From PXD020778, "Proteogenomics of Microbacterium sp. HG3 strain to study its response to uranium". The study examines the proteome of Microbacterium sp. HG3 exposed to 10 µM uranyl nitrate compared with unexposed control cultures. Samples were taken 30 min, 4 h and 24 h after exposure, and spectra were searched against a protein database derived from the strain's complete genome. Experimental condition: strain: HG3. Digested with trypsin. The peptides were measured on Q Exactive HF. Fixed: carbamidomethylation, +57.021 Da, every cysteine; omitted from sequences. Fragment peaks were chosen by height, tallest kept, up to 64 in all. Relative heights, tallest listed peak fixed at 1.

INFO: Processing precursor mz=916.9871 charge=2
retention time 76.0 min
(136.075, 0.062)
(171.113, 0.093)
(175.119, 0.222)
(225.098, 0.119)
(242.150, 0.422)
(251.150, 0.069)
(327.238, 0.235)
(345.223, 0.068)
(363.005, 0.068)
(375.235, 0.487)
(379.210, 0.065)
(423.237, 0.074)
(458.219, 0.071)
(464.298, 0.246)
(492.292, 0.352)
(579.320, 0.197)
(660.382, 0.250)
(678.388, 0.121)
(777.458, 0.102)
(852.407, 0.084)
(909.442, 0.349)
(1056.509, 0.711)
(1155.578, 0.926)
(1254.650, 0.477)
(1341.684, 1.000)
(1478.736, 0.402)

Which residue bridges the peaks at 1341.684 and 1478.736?
That is a gap of 137.052, so it matches histidine (H) (residue mass 137.059).

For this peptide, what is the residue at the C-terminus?
R, that is, arginine.

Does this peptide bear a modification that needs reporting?
None to report.

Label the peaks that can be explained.
b2 171.113, y1 175.119, int HS 225.098, b3 242.150, int IH 251.150, y3 375.235, int GAIH 379.210, int HSVV 423.237, a5 464.298, b5 492.292, b6 579.320, b7-18 660.382, b7 678.388, b8 777.458, y9 909.442, y10 1056.509, y11 1155.578, y12 1254.650, y13 1341.684, y14 1478.736

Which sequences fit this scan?
LGAIHSVVFGGFSADSLR
How sure: 99%

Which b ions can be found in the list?
b2, b3, b5, b6, b7 and b8.

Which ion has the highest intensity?
Ion y13 is the peak at m/z 1341.684: the last 13 residues (SVVFGGFSADSLR), charge 1+.

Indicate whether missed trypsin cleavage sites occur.
Missed cleavages: none.